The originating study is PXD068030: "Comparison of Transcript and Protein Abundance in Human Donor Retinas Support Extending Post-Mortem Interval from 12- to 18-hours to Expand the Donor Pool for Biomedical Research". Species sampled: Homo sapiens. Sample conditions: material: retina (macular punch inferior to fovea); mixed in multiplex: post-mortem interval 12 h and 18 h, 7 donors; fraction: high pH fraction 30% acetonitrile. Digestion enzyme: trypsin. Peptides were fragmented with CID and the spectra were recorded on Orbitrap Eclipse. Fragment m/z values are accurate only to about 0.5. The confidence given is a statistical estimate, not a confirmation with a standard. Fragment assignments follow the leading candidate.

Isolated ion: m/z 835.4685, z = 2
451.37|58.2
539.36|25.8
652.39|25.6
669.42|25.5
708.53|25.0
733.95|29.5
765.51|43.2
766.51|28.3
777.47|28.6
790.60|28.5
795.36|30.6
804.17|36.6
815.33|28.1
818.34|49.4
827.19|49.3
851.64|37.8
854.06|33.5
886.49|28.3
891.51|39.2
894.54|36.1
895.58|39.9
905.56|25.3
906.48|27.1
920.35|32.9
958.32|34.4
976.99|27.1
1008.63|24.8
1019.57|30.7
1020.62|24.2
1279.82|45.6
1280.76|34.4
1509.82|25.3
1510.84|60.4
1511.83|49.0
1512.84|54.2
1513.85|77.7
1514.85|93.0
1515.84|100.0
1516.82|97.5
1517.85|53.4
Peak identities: 905.56 [y7]; 539.36 [b2]; 652.39 [b3]; 765.51 [b4]; 894.54 [b5]
Rank 1: [+304.2071]-SFLIEIQC[+57.0215]ISR
Reliability: fairly high
Chemical formula: C68[13C]7H125N17[15N]2O21S | Calculated monoisotopic mass: 1668.9194 Da | Precursor mass error: +1.8 ppm | Matched intensity: 9% | Backbone bonds with an ion: 4 of 10 | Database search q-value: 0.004 | Protein match: Caveolin-1 (CAV1, Q03135) | Taxon: Homo sapiens | Residues whose order the peaks leave open: S1-F2, I6-R11